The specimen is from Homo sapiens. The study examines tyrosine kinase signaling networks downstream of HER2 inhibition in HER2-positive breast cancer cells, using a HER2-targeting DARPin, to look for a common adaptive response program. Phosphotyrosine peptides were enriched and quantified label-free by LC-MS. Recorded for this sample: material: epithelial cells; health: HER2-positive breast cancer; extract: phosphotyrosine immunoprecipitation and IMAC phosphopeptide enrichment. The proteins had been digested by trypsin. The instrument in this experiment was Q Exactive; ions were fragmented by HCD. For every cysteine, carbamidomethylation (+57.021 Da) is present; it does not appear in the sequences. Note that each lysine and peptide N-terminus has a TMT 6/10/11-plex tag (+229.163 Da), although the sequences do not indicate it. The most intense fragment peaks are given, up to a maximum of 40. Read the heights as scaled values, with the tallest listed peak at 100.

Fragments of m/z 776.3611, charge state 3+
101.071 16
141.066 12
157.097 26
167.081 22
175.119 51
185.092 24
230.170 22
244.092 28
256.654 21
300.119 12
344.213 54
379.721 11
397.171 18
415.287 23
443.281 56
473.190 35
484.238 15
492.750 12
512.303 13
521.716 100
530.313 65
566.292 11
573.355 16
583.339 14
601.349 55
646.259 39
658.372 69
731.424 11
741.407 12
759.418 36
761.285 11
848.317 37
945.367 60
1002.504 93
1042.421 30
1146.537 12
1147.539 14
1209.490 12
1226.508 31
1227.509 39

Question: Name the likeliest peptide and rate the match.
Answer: {"NVSAGTQDVPSPPSDY(ph)VER": 0.99}

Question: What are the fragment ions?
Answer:
- y8²⁺, 521.72
- b8, 1002.50
- b5, 658.37
- b3, 530.31
- y7, 945.37
- b2, 443.28
- b4, 601.35
- b1, 344.21
- y1, 175.12
- y4, 646.26
- y10 M+1, 1227.51
- y6, 848.32
- b6, 759.42
- y7²⁺, 473.19
- y10, 1226.51
- y8, 1042.42
- int QD, 244.09
- int PS-CO, 157.10
- int PS, 185.09
- a2, 415.29
- tag ion, 230.17
- int PS-H2O, 167.08
- int PPSD, 397.17
- immonium Q, 101.07
- a4, 573.36
- b4-H2O, 583.34
- b3-H2O, 512.30
- y10-NH3, 1209.49
- int PSD, 300.12
- b6-H2O, 741.41
- y5, 761.29
- a6, 731.42

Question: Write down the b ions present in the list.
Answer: b1, b2, b3, b4, b5, b6 and b8.

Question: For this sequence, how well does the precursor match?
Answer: The calculated m/z equals 776.3633; accordingly, the error equals -2.9 ppm.